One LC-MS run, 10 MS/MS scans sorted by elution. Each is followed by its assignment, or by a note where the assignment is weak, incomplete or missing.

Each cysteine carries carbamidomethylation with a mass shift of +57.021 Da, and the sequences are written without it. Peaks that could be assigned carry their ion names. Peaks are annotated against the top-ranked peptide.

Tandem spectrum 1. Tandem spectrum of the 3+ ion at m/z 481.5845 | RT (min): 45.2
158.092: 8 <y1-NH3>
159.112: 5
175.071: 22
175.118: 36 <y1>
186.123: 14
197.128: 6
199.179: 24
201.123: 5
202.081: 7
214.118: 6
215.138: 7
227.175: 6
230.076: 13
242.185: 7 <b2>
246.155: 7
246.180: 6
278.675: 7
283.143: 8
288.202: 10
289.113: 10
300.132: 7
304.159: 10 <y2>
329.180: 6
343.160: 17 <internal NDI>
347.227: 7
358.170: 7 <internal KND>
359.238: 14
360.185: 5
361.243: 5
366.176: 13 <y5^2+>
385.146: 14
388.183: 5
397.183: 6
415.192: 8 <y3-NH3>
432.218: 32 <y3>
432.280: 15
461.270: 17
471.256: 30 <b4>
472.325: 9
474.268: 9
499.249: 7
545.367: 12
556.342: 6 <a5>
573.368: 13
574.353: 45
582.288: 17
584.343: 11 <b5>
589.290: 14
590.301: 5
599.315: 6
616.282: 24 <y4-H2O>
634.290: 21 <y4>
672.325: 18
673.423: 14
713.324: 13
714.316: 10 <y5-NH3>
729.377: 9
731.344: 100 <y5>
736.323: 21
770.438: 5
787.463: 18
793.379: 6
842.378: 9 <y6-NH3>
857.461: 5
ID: IKNDIQPW[Oxidation]QER
How sure: 0.75

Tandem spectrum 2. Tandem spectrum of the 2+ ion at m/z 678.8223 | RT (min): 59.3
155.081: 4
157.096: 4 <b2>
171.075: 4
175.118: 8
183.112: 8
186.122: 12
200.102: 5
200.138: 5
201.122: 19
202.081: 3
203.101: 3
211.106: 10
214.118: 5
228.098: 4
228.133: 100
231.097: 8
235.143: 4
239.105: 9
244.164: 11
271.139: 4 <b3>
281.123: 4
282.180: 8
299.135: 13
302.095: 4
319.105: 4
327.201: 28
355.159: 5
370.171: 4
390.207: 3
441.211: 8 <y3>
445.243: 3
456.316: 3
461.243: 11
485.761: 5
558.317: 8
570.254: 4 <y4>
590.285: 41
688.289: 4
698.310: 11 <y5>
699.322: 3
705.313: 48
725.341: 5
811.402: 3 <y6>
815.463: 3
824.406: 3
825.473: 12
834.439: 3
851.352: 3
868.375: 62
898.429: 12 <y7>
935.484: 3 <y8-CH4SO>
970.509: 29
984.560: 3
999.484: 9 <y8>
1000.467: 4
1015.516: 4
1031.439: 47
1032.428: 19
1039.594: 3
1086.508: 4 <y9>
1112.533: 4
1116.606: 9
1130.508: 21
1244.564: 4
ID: VGNSTSIQEM[Oxidation]FK
How sure: 0.90
Mass error: -6.7 ppm | Stretches of unproven order: V1-G2, M10-K12

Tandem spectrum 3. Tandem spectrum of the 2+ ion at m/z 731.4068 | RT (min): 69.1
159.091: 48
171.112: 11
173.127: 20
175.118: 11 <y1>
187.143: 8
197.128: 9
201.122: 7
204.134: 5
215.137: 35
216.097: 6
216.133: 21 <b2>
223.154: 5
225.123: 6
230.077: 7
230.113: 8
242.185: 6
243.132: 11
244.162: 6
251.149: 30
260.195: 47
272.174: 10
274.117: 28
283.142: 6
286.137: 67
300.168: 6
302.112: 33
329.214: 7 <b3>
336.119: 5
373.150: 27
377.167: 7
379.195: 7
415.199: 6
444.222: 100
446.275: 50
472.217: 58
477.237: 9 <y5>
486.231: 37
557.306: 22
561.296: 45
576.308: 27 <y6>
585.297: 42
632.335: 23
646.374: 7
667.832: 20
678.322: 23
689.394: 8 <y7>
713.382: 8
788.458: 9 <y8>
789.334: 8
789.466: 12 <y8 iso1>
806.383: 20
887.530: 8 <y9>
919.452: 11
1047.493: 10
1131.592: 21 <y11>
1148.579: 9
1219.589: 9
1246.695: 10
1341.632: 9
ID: SKIDEVVLVGGSTR as its M+2 isotope
How sure: 0.85
Stretches of unproven order: S1-K2, D4-E5, G10-T13

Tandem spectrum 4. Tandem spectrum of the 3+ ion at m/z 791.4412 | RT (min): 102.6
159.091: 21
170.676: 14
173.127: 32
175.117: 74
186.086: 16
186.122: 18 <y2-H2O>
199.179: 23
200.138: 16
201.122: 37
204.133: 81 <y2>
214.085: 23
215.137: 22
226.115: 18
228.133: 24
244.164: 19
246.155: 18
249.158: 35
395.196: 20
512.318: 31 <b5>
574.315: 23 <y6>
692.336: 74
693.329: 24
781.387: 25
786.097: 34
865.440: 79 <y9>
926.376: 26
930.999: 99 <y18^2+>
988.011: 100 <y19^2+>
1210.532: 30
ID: VGLKNPNRPIASFIFSGP[Oxidation]TGVGK
How sure: 0.35

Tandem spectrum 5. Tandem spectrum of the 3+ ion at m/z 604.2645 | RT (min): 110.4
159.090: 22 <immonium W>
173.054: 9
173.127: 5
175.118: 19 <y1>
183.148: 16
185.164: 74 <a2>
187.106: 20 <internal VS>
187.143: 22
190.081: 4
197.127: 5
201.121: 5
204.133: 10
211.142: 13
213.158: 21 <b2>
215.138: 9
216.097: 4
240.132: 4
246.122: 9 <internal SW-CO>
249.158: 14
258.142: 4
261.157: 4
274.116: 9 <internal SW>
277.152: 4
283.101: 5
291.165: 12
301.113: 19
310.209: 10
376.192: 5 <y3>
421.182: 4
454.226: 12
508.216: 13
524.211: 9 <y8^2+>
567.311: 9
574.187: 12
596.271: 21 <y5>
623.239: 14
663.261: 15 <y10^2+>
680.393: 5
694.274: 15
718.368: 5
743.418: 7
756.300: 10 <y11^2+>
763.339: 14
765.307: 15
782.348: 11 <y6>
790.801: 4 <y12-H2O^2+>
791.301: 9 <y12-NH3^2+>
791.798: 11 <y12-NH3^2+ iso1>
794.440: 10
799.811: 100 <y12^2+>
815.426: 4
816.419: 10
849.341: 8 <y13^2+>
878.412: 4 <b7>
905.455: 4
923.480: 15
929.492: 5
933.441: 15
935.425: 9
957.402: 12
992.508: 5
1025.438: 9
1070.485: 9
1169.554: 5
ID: LVSWYDNEWGYSNR + a sodium ion in place of a proton (+21.982 Da) (site open)
How sure: 0.90

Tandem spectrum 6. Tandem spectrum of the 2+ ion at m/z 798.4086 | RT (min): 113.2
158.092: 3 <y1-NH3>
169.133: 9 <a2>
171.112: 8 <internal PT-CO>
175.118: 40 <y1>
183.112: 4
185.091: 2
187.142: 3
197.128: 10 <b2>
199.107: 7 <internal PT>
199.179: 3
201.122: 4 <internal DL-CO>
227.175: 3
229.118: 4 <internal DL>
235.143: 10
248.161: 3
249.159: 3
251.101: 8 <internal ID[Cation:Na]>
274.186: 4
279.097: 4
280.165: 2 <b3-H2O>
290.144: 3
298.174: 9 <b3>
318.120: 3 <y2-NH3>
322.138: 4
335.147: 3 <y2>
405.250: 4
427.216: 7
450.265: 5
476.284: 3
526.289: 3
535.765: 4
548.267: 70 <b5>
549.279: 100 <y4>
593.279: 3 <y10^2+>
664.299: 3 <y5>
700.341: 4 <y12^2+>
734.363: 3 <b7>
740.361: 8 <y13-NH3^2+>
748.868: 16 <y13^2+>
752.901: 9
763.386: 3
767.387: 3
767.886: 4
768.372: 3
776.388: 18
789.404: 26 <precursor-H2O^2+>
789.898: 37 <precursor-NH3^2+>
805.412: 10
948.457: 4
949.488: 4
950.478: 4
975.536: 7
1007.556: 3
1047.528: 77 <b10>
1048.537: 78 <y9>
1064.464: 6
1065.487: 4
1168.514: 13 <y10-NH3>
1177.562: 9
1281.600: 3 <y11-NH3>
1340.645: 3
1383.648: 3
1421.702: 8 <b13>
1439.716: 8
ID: VPTIDVSVVDLTCR + a sodium ion in place of a proton (+21.982 Da) (site open)
How sure: 0.90

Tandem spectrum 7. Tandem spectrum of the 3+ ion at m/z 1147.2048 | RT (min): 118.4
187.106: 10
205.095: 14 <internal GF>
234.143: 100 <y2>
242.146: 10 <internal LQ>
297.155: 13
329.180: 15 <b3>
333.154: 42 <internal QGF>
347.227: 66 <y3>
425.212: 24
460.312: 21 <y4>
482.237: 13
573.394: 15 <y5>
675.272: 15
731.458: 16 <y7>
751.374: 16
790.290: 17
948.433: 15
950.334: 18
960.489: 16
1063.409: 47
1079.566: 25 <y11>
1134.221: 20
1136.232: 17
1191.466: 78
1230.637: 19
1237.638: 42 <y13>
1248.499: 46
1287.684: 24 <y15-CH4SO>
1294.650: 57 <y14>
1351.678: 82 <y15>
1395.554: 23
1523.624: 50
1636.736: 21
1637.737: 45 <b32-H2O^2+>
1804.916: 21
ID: KEAENCDALQGFQVCHSLGGGTGSGM[Oxidation]GTLLISK as its M+1 isotope
How sure: 0.90
Stretches of unproven order: K1-A3, E4-L18, G21-T22, G23-M26, G27-T28, S32-K33

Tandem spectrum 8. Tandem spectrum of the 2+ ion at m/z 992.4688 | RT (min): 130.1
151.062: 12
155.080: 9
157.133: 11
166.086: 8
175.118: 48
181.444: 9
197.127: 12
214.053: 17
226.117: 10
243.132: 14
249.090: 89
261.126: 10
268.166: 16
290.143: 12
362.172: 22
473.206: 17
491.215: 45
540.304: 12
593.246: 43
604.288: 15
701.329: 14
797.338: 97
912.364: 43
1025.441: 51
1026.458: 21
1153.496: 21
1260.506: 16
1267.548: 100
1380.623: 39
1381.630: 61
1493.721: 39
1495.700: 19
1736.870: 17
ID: unassigned

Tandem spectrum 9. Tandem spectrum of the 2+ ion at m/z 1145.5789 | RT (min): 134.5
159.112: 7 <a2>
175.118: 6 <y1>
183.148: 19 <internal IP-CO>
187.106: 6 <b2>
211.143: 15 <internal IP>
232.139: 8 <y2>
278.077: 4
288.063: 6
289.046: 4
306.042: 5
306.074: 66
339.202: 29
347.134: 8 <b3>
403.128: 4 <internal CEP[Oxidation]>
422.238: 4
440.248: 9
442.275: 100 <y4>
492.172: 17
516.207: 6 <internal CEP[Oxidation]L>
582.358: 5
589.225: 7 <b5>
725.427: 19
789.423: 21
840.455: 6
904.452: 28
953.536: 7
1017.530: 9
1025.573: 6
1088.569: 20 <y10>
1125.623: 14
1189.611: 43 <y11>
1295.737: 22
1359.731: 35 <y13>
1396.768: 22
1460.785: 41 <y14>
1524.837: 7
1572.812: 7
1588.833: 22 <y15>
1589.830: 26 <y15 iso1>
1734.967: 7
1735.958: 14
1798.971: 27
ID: SVCEP[Oxidation]LQTGITSIDSMIPIGR
How sure: 0.90
Mass error: +3.8 ppm | Stretches of unproven order: S1-V2, E4-P5, G9-I10, S12-I17, P18-I19

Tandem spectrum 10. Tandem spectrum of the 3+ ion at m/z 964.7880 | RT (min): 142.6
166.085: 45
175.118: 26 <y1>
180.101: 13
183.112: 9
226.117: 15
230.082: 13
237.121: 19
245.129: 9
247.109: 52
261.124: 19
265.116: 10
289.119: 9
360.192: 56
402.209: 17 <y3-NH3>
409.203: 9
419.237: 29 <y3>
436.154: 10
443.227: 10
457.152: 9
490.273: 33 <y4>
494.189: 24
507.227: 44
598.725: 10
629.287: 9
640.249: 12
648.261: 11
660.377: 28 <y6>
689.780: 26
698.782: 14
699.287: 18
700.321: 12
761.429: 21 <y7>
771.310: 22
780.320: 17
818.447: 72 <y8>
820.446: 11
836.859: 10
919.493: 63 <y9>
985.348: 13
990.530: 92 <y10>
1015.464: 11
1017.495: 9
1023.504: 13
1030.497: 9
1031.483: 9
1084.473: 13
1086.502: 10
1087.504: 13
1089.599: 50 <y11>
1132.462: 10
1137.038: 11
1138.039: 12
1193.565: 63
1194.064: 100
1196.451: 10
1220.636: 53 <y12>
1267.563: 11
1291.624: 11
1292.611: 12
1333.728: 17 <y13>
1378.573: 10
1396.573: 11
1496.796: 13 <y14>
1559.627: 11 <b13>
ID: VMLMPEDDPNMTYIMVATGTGIAPFR plus a sodium ion in place of a proton (+21.982 Da), site not determined
How sure: 0.40

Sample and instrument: Digestion of the proteins employed trypsin. These spectra were measured on Q Exactive.